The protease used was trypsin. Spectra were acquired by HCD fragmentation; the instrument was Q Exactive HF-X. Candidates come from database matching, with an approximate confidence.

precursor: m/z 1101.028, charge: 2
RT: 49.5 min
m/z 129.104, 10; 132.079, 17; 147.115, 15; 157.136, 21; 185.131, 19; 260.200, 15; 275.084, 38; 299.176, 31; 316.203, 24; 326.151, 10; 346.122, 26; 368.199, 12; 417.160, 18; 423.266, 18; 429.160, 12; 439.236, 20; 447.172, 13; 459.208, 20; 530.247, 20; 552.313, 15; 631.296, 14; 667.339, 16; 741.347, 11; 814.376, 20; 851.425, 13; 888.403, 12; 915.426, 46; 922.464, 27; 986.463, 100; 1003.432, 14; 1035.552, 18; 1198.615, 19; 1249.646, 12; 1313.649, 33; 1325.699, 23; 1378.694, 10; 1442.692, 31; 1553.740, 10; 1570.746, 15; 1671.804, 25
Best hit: AINC[Carbamidomethyl]ATQEDVIATM[Oxidation]DEYLK 99%
Modifications: carbamidomethylation on C4 and oxidation on M14
Theoretical neutral mass: 2200.0028 Da
Bond coverage: 16 of 18
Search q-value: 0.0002
Order taken from the database: A1-I2, V10-I11
Matched peaks:
m/z 129.104, 10 (y1-18); 132.079, 17 (n/a); 147.115, 15 (y1); 157.136, 21 (a2); 185.131, 19 (b2); 260.200, 15 (y2); 275.084, 38 (NC[Carbamidomethyl] internal); 299.176, 31 (b3); 316.203, 24 (n/a); 326.151, 10 (n/a); 346.122, 26 (NC[Carbamidomethyl]A internal); 368.199, 12 (n/a); 417.160, 18 (n/a); 423.266, 18 (y3); 429.160, 12 (n/a); 439.236, 20 (n/a); 447.172, 13 (NC[Carbamidomethyl]AT internal); 459.208, 20 (b4); 530.247, 20 (b5); 552.313, 15 (y4); 631.296, 14 (b6); 667.339, 16 (y5); 741.347, 11 (b7-18); 814.376, 20 (y6); 851.425, 13 (y7-64); 888.403, 12 (b8); 915.426, 46 (y7); 922.464, 27 (y8-64); 986.463, 100 (y8); 1003.432, 14 (b9); 1035.552, 18 (y9-64); 1198.615, 19 (y10); 1249.646, 12 (y11-64); 1313.649, 33 (y11); 1325.699, 23 (n/a); 1378.694, 10 (y12-64); 1442.692, 31 (y12); 1553.740, 10 (y13-17); 1570.746, 15 (y13); 1671.804, 25 (y14)